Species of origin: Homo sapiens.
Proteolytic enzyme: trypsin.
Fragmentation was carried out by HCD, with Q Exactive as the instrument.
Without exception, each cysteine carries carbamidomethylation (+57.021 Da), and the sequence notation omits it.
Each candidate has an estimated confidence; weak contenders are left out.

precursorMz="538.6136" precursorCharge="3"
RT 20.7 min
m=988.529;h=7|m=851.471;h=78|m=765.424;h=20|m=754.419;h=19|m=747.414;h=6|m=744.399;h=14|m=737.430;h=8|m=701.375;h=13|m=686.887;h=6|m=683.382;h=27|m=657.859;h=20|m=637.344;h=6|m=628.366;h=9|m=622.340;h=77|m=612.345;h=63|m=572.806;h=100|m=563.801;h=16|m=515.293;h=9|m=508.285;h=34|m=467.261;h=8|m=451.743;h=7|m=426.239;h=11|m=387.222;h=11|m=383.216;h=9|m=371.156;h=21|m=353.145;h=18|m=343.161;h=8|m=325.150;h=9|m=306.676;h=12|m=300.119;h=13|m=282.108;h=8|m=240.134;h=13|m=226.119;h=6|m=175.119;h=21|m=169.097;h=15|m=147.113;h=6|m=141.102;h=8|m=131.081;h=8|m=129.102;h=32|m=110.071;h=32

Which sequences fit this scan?
1. [-17.0265]-QTSAVELEERGQKR - 99%

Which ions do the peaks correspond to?
175.119 y1; 387.222 y6++; 451.743 y7++; 508.285 y8++; 572.806 y9++; 622.340 y10++; 657.859 y11++; 701.375 y12++; 300.119 b3; 371.156 b4; 563.801 y9-H2O++; 282.108 b3-H2O; 353.145 b4-H2O; 343.161 a4
Further peaks fit a co-eluting peptide: KDVLTAHPAAPGPVSR, 3+, precursor 539.30. Ions: 515.293 y5; 612.345 y6; 628.366 b6; 683.382 y7; 754.419 y8; 765.424 b7; 851.471 y9; 988.529 y10